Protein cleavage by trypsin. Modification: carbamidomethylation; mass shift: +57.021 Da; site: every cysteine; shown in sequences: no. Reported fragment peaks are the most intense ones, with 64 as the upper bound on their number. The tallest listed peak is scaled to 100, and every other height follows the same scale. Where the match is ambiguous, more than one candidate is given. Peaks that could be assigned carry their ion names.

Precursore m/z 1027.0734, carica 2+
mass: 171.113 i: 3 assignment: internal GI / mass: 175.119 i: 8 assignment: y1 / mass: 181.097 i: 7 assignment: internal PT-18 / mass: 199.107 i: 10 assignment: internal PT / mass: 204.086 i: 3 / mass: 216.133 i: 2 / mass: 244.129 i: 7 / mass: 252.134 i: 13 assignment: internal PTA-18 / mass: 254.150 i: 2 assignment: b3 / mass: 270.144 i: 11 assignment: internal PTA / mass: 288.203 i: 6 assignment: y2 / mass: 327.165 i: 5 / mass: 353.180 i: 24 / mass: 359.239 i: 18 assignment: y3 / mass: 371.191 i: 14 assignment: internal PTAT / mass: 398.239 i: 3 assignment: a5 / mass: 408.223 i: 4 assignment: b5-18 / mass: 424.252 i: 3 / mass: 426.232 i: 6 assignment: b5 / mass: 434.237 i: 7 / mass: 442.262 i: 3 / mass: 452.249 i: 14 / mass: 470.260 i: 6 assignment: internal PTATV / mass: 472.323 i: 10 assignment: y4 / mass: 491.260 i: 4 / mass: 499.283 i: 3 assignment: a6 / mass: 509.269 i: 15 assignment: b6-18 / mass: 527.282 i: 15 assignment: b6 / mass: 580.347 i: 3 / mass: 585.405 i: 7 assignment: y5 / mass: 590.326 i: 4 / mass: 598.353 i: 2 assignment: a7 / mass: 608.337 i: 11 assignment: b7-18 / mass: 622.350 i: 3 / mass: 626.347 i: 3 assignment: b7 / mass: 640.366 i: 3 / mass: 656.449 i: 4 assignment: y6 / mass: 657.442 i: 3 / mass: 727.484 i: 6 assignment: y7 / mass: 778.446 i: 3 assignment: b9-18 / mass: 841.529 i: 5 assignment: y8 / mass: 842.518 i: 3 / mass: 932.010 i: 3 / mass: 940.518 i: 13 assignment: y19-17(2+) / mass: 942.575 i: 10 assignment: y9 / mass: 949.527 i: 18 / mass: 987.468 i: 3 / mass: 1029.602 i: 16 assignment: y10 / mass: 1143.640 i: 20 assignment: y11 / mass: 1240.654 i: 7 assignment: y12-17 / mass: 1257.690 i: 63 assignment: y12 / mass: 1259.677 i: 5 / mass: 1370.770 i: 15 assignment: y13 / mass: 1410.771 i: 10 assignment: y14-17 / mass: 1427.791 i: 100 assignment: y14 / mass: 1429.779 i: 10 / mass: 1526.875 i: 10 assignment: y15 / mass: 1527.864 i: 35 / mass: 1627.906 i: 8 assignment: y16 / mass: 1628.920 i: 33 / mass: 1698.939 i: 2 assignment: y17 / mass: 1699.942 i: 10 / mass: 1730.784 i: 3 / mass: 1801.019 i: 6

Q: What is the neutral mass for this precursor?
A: 2052.132 Da, found by subtracting 1.00728 from the m/z and multiplying the difference by 2.

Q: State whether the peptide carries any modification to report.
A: No modifications to list.

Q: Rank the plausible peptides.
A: GVPTATVGINNSTNAALLAIR (prob. 0.99)

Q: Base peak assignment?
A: Peak at m/z 1427.791, assigned y14: the last 14 residues (GINNSTNAALLAIR), charge 1+.

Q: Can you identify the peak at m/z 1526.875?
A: Ion y15 is the peak at m/z 1526.875: the last 15 residues (VGINNSTNAALLAIR), charge 1+.